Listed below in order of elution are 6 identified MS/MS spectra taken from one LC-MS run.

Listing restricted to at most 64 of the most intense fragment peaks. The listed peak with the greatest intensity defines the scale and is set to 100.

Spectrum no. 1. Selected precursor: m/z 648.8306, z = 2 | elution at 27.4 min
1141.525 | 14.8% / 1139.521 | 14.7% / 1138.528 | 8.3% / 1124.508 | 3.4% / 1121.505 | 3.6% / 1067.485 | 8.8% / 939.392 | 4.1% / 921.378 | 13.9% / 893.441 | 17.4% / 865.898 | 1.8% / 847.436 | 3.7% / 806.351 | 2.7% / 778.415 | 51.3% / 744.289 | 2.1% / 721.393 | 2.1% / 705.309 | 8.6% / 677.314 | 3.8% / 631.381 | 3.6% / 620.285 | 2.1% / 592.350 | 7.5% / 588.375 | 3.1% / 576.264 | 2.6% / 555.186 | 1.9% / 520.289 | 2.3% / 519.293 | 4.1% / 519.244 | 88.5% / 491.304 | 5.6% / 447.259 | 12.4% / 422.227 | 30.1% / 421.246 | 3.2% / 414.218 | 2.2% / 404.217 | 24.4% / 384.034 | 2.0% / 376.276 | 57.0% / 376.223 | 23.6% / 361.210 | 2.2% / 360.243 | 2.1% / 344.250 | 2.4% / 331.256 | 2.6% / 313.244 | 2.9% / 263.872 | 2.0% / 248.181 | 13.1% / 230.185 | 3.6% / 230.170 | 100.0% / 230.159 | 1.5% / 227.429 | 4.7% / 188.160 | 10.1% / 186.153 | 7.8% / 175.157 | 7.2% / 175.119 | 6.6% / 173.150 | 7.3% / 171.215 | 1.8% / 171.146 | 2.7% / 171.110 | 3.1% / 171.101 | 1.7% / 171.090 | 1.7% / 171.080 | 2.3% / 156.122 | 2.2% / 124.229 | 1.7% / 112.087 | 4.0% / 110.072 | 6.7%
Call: [+229.1629]-C[+71.0371]DGETDK[+229.1629]
Confidence in the match: 90%
Protein: CDKN2A-interacting protein (CDKN2AIP, Q9NXV6)
Peak identities: y1+ = 376.276, y2+ = 491.304, y3+ = 592.350, y4+ = 721.393, y5+ = 778.415, y6+ = 893.441, b1+ = 404.217, b2+ = 519.244, b3+ = 576.264, b4+ = 705.309, b5+ = 806.351, b6+ = 921.378, a1+ = 376.223, a4+ = 677.314, intact tag = 230.170

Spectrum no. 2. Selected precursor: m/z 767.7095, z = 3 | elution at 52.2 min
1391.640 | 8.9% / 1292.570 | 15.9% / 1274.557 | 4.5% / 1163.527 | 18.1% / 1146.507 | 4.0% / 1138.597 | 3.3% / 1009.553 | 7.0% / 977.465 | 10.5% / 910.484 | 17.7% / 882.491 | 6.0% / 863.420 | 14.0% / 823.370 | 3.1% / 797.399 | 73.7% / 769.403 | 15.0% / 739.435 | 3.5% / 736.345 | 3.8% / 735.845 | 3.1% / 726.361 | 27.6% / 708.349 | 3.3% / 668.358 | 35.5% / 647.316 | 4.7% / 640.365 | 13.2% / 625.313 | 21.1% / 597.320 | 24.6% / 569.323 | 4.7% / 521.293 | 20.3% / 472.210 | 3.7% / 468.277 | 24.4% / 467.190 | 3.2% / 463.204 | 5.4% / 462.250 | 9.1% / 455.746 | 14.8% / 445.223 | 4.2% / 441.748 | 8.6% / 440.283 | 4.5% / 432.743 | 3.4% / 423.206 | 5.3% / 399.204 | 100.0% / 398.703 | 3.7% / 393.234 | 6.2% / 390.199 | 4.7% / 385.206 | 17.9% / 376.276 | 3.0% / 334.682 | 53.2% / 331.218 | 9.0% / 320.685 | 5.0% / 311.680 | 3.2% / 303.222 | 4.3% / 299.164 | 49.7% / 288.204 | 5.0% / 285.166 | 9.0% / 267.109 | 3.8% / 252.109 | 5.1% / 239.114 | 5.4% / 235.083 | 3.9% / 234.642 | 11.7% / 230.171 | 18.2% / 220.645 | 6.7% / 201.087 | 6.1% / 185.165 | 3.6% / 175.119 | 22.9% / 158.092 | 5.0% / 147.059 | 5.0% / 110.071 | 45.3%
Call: [+229.1629]-THEAEIVEGENHTYC[+71.0371]IR
Confidence in the match: 90%
Protein: Filamin-A (FLNA, P21333)
Peak identities: y1+ = 175.119, y2+ = 288.204, y3+ = 462.250, y4+ = 625.313, y5+ = 726.361, y6+ = 863.420, y7+ = 977.465, y9+ = 1163.527, y10+ = 1292.570, y11+ = 1391.640, b1+ = 331.218, b2+ = 468.277, b2++ = 234.642, b3+ = 597.320, b3++ = 299.164, b4+ = 668.358, b4++ = 334.682, b5+ = 797.399, b5++ = 399.204, b6+ = 910.484, b6++ = 455.746, b7+ = 1009.553, b8+ = 1138.597, y1-NH3+ = 158.092, y3-NH3+ = 445.223, y5-H2O+ = 708.349, y6-H2O++ = 423.206, y9-NH3+ = 1146.507, y10-H2O+ = 1274.557, b5-H2O++ = 390.199, a1+ = 303.222, a2+ = 440.283, a3+ = 569.323, a4+ = 640.365, a5+ = 769.403, a6+ = 882.491, int. EA = 201.087, int. HT = 239.114, int. NH = 252.109, int. HE = 267.109, int. HEAE = 467.190, imm(H) = 110.071, intact tag = 230.171

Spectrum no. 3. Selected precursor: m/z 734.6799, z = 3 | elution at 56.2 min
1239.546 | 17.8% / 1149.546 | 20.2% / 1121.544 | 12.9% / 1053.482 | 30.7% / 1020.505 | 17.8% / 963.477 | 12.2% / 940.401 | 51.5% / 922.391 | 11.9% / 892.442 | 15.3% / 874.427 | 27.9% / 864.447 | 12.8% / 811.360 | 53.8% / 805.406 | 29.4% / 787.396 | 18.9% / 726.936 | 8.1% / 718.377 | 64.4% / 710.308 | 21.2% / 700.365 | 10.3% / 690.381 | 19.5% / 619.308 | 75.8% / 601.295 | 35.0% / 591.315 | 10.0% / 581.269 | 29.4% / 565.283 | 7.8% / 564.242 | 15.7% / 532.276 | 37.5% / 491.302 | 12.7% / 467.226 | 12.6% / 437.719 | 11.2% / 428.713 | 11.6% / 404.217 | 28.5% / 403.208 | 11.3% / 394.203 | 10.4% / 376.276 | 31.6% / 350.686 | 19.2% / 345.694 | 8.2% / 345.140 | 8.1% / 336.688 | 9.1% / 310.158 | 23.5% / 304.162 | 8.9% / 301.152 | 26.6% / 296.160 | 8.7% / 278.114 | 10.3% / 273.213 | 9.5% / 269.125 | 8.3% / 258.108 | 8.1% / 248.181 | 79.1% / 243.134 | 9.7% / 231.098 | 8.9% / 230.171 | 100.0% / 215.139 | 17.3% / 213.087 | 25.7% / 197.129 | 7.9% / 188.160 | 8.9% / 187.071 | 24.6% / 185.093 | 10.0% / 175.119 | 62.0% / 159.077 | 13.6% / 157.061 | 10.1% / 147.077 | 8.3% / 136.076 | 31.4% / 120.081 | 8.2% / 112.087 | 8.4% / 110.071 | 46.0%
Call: [+229.1629]-C[+71.0371]QSVSSAGELETENYER
Confidence in the match: 90%
Protein: Trimethylguanosine synthase (TGS1, Q96RS0)
Peak identities: y1+ = 175.119, y2+ = 304.162, y3+ = 467.226, y4+ = 581.269, y5+ = 710.308, y6+ = 811.360, y7+ = 940.401, y8+ = 1053.482, y10+ = 1239.546, b1+ = 404.217, b2+ = 532.276, b3+ = 619.308, b4+ = 718.377, b5+ = 805.406, b6+ = 892.442, b7+ = 963.477, b8+ = 1020.505, b9+ = 1149.546, y4-NH3+ = 564.242, y7-H2O+ = 922.391, b3-H2O+ = 601.295, b4-H2O+ = 700.365, b5-H2O+ = 787.396, b6-H2O+ = 874.427, a3+ = 591.315, a4+ = 690.381, a6+ = 864.447, a9+ = 1121.544, int. SA = 159.077, int. GE = 187.071, int. ET-H2O = 213.087, int. EL-CO = 215.139, int. ET = 231.098, int. EL = 243.134, int. AGE = 258.108, int. NY = 278.114, int. TEN = 345.140, imm(R-NH3) = 112.087, imm(Y) = 136.076, intact tag = 230.171

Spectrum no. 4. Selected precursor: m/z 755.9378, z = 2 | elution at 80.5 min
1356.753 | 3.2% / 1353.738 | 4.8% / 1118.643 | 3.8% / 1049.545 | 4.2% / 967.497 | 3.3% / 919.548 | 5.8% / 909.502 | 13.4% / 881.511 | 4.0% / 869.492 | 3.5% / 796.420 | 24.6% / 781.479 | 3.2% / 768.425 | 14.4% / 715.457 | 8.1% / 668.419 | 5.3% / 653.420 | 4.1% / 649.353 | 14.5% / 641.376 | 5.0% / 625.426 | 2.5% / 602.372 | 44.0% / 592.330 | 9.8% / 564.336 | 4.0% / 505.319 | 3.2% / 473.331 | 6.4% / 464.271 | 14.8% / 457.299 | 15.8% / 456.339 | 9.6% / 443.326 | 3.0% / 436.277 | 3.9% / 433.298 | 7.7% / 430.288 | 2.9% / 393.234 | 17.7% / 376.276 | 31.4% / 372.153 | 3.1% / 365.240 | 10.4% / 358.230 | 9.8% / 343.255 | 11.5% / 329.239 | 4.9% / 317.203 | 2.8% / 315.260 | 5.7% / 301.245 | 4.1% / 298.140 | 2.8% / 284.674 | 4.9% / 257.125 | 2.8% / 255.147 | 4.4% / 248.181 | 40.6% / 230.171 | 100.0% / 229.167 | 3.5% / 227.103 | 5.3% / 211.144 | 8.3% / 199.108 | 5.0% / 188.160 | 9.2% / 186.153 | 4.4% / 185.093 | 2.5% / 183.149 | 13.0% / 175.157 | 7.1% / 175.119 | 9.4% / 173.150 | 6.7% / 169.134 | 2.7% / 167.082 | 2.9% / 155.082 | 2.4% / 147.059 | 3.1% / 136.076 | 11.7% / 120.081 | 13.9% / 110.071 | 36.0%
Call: (tmt)-YAQGFLPEK(tmt)
Confidence in the match: 99%
Modified residues: a TMT 6/10/11-plex tag on the N-terminus and a TMT 6/10/11-plex tag on K9
Protein: Polyhomeotic-like protein 2 (PHC2, Q8IXK0)
Peak identities: y1+ = 376.276, y2+ = 505.319, y3+ = 602.372, y4+ = 715.457, y4++ = 358.230, y6+ = 919.548, y8+ = 1118.643, b1+ = 393.234, b2+ = 464.271, b3+ = 592.330, b4+ = 649.353, b5+ = 796.420, b6+ = 909.502, a1+ = 365.240, a2+ = 436.277, a3+ = 564.336, a5+ = 768.425, a6+ = 881.511, int. AQG = 257.125, imm(F) = 120.081, imm(Y) = 136.076, intact tag = 230.171

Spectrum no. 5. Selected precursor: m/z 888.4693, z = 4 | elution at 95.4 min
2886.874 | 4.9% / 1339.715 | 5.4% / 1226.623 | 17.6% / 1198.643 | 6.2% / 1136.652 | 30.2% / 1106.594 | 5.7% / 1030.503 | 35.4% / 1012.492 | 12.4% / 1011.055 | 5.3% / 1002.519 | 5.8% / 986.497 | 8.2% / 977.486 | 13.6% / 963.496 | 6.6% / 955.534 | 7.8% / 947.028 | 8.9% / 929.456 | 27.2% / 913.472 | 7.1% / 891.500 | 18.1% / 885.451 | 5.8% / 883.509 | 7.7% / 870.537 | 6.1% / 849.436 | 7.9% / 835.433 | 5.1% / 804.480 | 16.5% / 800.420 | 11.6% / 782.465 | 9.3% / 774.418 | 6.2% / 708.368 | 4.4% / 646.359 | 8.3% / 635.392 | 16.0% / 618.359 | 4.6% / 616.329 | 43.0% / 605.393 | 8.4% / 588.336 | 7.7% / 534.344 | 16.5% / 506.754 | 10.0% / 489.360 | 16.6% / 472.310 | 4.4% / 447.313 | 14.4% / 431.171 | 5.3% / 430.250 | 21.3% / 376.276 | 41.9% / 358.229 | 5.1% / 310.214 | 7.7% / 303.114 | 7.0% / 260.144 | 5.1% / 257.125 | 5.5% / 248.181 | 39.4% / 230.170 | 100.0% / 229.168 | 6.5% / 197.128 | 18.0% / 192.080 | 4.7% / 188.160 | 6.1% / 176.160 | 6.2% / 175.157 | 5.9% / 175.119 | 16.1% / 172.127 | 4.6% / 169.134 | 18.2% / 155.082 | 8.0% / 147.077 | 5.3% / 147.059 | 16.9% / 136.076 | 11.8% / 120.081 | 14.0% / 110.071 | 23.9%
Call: [+229.1629]-AEWPSETPVLC[+71.0371]QQC[+71.0371]GGK[+229.1629]PGVTFTSAK[+229.1629]
Confidence in the match: 90%
Protein: (E3-independent) E2 ubiquitin-conjugating enzyme (UBE2O, Q9C0C9)
Peak identities: y1+ = 376.276, y2+ = 447.313, y3+ = 534.344, y4+ = 635.392, y5+ = 782.465, y6+ = 883.509, y9+ = 1136.652, y12++ = 804.480, y13++ = 891.500, y14++ = 955.534, y16++ = 1106.594, b2+ = 430.250, b3+ = 616.329, b5+ = 800.420, b6+ = 929.456, b7+ = 1030.503, b9+ = 1226.623, b10+ = 1339.715, y14-NH3++ = 947.028, y15-NH3++ = 1011.055, b7-H2O+ = 1012.492, a3+ = 588.336, int. PG = 155.082, int. PV-CO = 169.134, int. PV = 197.128, int. QQ = 257.125, int. C[+71.0371]Q = 303.114, int. PVL = 310.214, int. C[+71.0371]QQ = 431.171, int. GGK[+229.1629] = 472.310, int. C[+71.0371]GGK[+229.1629] = 646.359, imm(F) = 120.081, intact tag = 230.170

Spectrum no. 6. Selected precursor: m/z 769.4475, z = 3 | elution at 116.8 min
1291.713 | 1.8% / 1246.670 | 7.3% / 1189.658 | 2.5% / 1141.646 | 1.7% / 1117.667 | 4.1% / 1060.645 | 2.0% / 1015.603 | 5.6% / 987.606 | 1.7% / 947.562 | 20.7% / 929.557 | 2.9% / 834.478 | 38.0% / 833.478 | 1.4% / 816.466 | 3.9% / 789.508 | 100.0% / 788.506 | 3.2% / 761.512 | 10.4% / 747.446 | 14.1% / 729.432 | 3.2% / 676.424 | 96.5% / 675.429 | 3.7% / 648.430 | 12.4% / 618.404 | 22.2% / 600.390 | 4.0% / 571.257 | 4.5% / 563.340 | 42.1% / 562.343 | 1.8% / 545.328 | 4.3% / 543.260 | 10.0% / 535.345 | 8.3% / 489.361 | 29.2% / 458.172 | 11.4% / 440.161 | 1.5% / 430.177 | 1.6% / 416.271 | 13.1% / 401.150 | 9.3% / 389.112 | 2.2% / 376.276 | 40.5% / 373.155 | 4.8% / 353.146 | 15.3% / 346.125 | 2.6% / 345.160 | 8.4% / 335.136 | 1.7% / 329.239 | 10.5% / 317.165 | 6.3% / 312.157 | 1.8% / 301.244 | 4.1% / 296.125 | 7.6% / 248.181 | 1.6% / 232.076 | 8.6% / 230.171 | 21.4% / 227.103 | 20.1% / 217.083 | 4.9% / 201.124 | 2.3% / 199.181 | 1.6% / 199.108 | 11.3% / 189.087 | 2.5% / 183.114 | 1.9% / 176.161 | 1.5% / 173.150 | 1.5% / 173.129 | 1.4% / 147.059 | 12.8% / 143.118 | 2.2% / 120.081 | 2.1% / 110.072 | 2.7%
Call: [+229.1629]-VSFLIPEC[+71.0371]GILSEELK[+229.1629]
Confidence in the match: 90%
Protein: Ribonuclease P protein subunit p40 (RPP40, O75818)
Peak identities: y1+ = 376.276, y2+ = 489.361, y3+ = 618.404, y4+ = 747.446, y5+ = 834.478, y6+ = 947.562, y7+ = 1060.645, y8+ = 1117.667, y9+ = 1291.713, b1+ = 329.239, b2+ = 416.271, b3+ = 563.340, b4+ = 676.424, b5+ = 789.508, b7+ = 1015.603, b8+ = 1189.658, b9+ = 1246.670, y3-H2O+ = 600.390, y4-H2O+ = 729.432, y5-H2O+ = 816.466, y6-H2O+ = 929.557, b3-H2O+ = 545.328, a1+ = 301.244, a3+ = 535.345, a4+ = 648.430, a5+ = 761.512, a7+ = 987.606, int. LS-CO = 173.129, int. LS-H2O = 183.114, int. SE-CO = 189.087, int. PE-CO = 199.108, int. LS = 201.124, int. SE = 217.083, int. PE = 227.103, int. C[+71.0371]G = 232.076, int. C[+71.0371]GI = 345.160, int. SEE = 346.125, int. PEC[+71.0371] = 401.150, int. PEC[+71.0371]G = 458.172, int. PEC[+71.0371]GI = 571.257, imm(F) = 120.081, intact tag = 230.171

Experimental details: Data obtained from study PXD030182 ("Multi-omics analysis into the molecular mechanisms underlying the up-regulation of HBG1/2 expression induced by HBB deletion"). The material is from Homo sapiens. Recorded for this sample: strain: HUDEP2; material: cells; mixed conditions: wild type and HBB knockout. The enzyme used for digestion was trypsin. For these measurements the instrument was LTQ Orbitrap and fragmentation was done by HCD.